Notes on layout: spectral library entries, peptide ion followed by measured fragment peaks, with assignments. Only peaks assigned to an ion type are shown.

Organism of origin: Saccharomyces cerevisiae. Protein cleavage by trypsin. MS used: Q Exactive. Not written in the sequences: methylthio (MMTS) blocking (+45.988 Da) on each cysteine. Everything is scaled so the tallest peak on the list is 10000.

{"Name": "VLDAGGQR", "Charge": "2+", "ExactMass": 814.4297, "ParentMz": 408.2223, "peak_list": [[72.081, 10000, "immonium V"], [84.045, 219, "immonium Q-17"], [86.097, 7358, "immonium L/I"], [101.071, 251, "immonium Q"], [112.087, 271, "immonium R-17"], [175.119, 1921, "y1"], [185.164, 7251, "a2"], [201.122, 761, "internal LD-28"], [213.159, 2034, "b2"], [229.117, 538, "internal LD"], [286.150, 219, "y2-17"], [328.184, 723, "b3"], [360.196, 287, "y3"], [400.193, 275, "y4-17"], [417.219, 1725, "y4"], [488.256, 4421, "y5"], [586.257, 173, "y6-17"], [603.281, 7925, "y6"], [716.367, 1355, "y7"]]}
Assignment confidence: 0.99